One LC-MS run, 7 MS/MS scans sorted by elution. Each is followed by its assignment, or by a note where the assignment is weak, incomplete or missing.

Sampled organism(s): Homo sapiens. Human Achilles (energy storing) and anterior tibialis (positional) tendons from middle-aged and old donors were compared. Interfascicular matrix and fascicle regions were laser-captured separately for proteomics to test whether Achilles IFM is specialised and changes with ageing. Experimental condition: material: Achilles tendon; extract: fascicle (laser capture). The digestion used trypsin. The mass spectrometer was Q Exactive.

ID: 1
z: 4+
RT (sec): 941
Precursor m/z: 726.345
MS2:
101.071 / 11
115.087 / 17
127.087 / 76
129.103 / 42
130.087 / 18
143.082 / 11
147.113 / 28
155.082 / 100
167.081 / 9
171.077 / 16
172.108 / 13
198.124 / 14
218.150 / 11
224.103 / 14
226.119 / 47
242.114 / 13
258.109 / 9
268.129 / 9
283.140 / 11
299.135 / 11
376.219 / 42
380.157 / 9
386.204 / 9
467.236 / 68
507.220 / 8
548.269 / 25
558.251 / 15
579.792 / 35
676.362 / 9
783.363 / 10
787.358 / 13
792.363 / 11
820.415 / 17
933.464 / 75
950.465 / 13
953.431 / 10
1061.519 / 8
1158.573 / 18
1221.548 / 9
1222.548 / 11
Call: GPSGPQGP(ox)GGPP(ox)GPKGNSGEPGAP(ox)GSKGDTGAK, 0.15; or GPSGPQGPGGPP(ox)GP(ox)KGNSGEPGAP(ox)GSKGDTGAK, 0.10; or GPSGPQGPGGP(ox)P(ox)GPKGNSGEPGAP(ox)GSKGDTGAK, 0.10
The fragments leave the site open.
Neutral mass: 2901.351 Da
Assignments for the leading candidate:
mz,ion
101.07,imm(Q)
127.09,a2+
129.10,y1-H2O+
130.09,y1-NH3+
143.08,internal-GP(ox)-CO
147.11,y1+
155.08,b2+
171.08,internal-GP(ox)
198.12,internal-PQ-CO
218.15,y2+
224.10,b3-H2O+
226.12,internal-PQ
242.11,b3+
258.11,internal-P(ox)GS
268.13,internal-GPP(ox)
283.14,internal-GPQ
299.14,b4+
376.22,y4+
386.20,internal-P(ox)GSK
467.24,y10++
507.22,b6-NH3+
548.27,y6+
558.25,internal-P(ox)GSKGD
579.79,y13++
676.36,y7+
820.42,y9+
933.46,y10+
1061.52,y12+
1158.57,y13+

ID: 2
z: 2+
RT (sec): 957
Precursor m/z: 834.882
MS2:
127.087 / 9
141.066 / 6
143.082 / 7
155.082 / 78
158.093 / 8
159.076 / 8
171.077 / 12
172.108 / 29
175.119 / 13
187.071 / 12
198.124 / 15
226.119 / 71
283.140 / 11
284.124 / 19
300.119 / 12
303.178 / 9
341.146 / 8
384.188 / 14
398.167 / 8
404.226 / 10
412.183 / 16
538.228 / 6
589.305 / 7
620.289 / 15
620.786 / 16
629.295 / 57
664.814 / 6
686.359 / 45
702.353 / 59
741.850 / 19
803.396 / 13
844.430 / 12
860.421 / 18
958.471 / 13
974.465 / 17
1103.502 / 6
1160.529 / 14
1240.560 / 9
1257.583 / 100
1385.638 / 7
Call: GEPGAPGENGTP(ox)GQTGAR, 0.75
Neutral mass: 1667.749 Da
Assignments:
mz,ion
127.09,internal-PG-CO
143.08,internal-P(ox)G-CO
155.08,internal-PG
158.09,y1-NH3+
159.08,a2+
171.08,internal-P(ox)G
175.12,y1+
187.07,b2+
226.12,internal-PGA
283.14,internal-GAPG
284.12,b3+
303.18,y3+
341.15,b4+
384.19,a5+
398.17,internal-PGEN
404.23,y4+
412.18,b5+
589.31,y6+
620.29,y13-H2O++
620.79,y13-NH3++
629.30,y13++
664.81,y14++
702.35,y7+
741.85,y16++
803.40,y8+
860.42,y9+
974.47,y10+
1103.50,y11+
1160.53,y12+
1240.56,y13-NH3+
1257.58,y13+
1385.64,y15+

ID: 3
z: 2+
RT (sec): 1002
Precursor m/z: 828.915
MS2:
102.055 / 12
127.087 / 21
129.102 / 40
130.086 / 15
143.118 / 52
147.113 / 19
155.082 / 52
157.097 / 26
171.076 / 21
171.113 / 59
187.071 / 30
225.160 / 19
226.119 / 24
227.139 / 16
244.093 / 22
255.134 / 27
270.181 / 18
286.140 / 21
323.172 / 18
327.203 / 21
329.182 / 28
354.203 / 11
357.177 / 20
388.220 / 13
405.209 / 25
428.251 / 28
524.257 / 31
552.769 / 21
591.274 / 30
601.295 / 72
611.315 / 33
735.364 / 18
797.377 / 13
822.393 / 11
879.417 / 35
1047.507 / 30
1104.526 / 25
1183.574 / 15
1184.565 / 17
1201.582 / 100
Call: unknown
Neutral mass: 1655.815 Da

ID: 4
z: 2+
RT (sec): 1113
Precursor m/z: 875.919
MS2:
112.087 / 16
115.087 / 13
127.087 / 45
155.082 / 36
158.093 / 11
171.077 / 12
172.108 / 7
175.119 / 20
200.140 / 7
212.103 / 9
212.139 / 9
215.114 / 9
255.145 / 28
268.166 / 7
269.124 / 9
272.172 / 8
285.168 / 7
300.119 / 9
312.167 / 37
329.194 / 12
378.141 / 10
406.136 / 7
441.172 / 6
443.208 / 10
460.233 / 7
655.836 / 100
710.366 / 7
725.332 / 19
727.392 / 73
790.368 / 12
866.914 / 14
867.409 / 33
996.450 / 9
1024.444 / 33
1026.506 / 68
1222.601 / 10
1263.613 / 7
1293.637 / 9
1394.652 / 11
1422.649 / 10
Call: GPNGDAGRP(ox)GEPGLMGPR, 0.70
Neutral mass: 1749.823 Da
Assignments:
mz,ion
112.09,imm(R-NH3)
127.09,a2+
155.08,b2+
158.09,y1-NH3+
171.08,internal-P(ox)G
175.12,y1+
212.10,internal-PN
255.15,y2-NH3+
268.17,internal-PGL
269.12,b3+
272.17,y2+
285.17,internal-AGR
300.12,internal-P(ox)GE
312.17,y3-NH3+
329.19,y3+
441.17,b5+
443.21,y4-NH3+
460.23,y4+
655.84,y13++
710.37,y7-NH3+
725.33,b8+
727.39,y7+
790.37,y16-NH3++
866.91,parent-H2O++
867.41,parent-NH3++
996.45,a11+
1024.44,b11+
1026.51,y10+
1222.60,y12-NH3+
1293.64,y13-NH3+
1394.65,a15+
1422.65,b15+

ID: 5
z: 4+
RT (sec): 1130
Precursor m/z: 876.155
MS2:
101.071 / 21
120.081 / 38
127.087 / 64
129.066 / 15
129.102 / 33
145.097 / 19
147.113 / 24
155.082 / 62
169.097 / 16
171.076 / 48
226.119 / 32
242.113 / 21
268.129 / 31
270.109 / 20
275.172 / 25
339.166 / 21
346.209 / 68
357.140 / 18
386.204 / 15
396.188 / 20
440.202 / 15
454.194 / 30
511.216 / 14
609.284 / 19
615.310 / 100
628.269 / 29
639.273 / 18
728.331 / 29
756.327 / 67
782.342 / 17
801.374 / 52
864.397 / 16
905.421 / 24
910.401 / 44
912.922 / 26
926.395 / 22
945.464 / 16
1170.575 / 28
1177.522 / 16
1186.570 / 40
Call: GAP(ox)GDRGEPGPP(ox)GPAGFAGP(ox)P(ox)GADGQP(ox)GAKGEPGDAGAK, 0.15; or GAP(ox)GDRGEPGPP(ox)GPAGFAGPP(ox)GADGQP(ox)GAKGEP(ox)GDAGAK, 0.10
The fragments leave the site open.
Neutral mass: 3500.591 Da
Assignments for the leading candidate:
mz,ion
101.07,a2+
120.08,imm(F)
127.09,internal-PG-CO
129.07,b2+
129.10,y1-H2O+
147.11,y1+
155.08,internal-PG
169.10,internal-PA
171.08,internal-P(ox)G
226.12,internal-GPA
242.11,b3+
268.13,internal-GPP(ox)
270.11,internal-PGD
275.17,y3+
339.17,internal-P(ox)GPA
346.21,y4+
357.14,internal-AP(ox)GD
386.20,internal-AKGE
396.19,internal-P(ox)GPAG
615.31,y7+
628.27,internal-P(ox)GDRGE
728.33,a8+
756.33,b8+
801.37,y9+
910.40,b10+
912.92,y20++
1170.58,y13+
1177.52,b13+

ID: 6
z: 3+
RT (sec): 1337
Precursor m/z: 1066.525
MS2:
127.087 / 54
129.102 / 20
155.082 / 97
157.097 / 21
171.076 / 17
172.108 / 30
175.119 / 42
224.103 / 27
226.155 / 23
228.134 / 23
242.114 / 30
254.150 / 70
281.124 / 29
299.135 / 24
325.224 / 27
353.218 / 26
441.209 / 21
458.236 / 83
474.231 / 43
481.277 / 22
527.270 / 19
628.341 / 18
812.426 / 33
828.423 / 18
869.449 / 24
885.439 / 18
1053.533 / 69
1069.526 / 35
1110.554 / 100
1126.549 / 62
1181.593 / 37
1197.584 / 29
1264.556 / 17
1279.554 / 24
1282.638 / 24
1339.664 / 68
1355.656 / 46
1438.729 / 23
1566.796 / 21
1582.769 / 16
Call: GPSGP(ox)P(ox)GPDGNKGEPGVVGAVGTAGPSGPSGLPGER, 0.15; or GPSGPP(ox)GP(ox)DGNKGEPGVVGAVGTAGPSGPSGLPGER, 0.15; or GPSGPP(ox)GPDGNKGEP(ox)GVVGAVGTAGPSGPSGLPGER, 0.05
The fragments leave the site open.
Neutral mass: 3196.553 Da
Assignments for the leading candidate:
mz,ion
127.09,a2+
129.10,internal-GV-CO
155.08,b2+
157.10,internal-GV
171.08,internal-GP(ox)
175.12,y1+
224.10,b3-H2O+
228.13,internal-VGA
242.11,b3+
254.15,internal-PGV
281.12,b4-H2O+
299.14,b4+
353.22,internal-PGVV
441.21,y4-NH3+
458.24,y4+
481.28,internal-PGVVGA
527.27,y11++
628.34,y6+
812.43,y8+
869.45,y9+
1053.53,y11+
1110.55,y12+
1181.59,y13+
1279.55,b14+
1282.64,y14+
1339.66,y15+
1438.73,y16+
1566.80,y18+

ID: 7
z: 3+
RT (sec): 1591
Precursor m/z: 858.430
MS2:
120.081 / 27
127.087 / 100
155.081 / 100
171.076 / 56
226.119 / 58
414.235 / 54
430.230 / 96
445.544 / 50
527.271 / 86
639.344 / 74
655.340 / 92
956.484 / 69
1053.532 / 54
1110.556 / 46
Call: GSDGSVGPVGPAGPIGSAGPPGFP(ox)GAP(ox)GPK, 0.20; or GSDGSVGPVGPAGPIGSAGPP(ox)GFPGAP(ox)GPK, 0.15
The fragments leave the site open.
Neutral mass: 2572.268 Da
Assignments for the leading candidate:
mz,ion
120.08,imm(F)
127.09,internal-GP-CO
155.08,internal-GP
171.08,internal-P(ox)G
226.12,internal-GPA
414.24,y4+
527.27,y11++
655.34,y7+
956.48,y10+
1053.53,y11+
1110.56,y12+